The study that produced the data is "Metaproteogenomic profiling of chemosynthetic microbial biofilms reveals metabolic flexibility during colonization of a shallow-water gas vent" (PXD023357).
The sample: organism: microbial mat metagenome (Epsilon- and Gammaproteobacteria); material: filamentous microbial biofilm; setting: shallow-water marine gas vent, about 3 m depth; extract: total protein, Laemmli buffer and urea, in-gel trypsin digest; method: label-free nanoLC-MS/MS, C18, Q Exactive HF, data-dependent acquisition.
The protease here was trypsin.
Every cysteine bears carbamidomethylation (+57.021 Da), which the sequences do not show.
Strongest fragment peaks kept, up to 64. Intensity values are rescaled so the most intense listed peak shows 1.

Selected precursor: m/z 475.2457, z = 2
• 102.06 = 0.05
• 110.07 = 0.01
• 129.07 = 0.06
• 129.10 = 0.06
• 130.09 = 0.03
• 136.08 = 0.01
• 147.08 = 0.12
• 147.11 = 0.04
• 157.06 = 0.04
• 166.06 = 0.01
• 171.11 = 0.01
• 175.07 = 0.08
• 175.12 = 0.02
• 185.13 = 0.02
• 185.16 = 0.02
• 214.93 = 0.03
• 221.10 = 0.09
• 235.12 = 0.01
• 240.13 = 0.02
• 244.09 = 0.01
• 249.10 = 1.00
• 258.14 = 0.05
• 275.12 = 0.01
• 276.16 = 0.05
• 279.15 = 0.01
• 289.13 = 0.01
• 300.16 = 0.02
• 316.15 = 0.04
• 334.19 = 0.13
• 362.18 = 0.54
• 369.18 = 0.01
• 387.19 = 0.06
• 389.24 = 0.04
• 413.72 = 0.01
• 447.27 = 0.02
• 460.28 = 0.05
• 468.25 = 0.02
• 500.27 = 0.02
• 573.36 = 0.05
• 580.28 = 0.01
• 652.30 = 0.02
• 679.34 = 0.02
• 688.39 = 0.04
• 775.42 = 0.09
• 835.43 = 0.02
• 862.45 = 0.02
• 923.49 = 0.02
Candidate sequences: {"SSSDLAIEK": "possible", "SSSDLALEK": "possible"}
Leucine and isoleucine cannot be told apart here.
Observed mass: 948.477 Da
Peaks accounted for under the best match:
• 102.06 = 0.05 [imm. E]
• 110.07 = 0.01 [n/a]
• 129.07 = 0.06 [n/a]
• 129.10 = 0.06 [y1-H2O]
• 130.09 = 0.03 [y1-NH3]
• 136.08 = 0.01 [n/a]
• 147.08 = 0.12 [a2]
• 147.11 = 0.04 [y1]
• 157.06 = 0.04 [b2-H2O]
• 166.06 = 0.01 [n/a]
• 171.11 = 0.01 [n/a]
• 175.07 = 0.08 [b2]
• 175.12 = 0.02 [n/a]
• 185.13 = 0.02 [n/a]
• 185.16 = 0.02 [n/a]
• 214.93 = 0.03 [n/a]
• 221.10 = 0.09 [n/a]
• 235.12 = 0.01 [n/a]
• 240.13 = 0.02 [n/a]
• 244.09 = 0.01 [b3-H2O]
• 249.10 = 1.00 [n/a]
• 258.14 = 0.05 [y2-H2O]
• 275.12 = 0.01 [n/a]
• 276.16 = 0.05 [y2]
• 279.15 = 0.01 [n/a]
• 289.13 = 0.01 [n/a]
• 300.16 = 0.02 [int DLA]
• 316.15 = 0.04 [int SDL]
• 334.19 = 0.13 [n/a]
• 362.18 = 0.54 [n/a]
• 369.18 = 0.01 [n/a]
• 387.19 = 0.06 [int SDLA]
• 389.24 = 0.04 [y3]
• 413.72 = 0.01 [n/a]
• 447.27 = 0.02 [n/a]
• 460.28 = 0.05 [y4]
• 468.25 = 0.02 [n/a]
• 500.27 = 0.02 [n/a]
• 573.36 = 0.05 [y5]
• 580.28 = 0.01 [n/a]
• 652.30 = 0.02 [n/a]
• 679.34 = 0.02 [n/a]
• 688.39 = 0.04 [y6]
• 775.42 = 0.09 [y7]
• 835.43 = 0.02 [n/a]
• 862.45 = 0.02 [y8]
• 923.49 = 0.02 [n/a]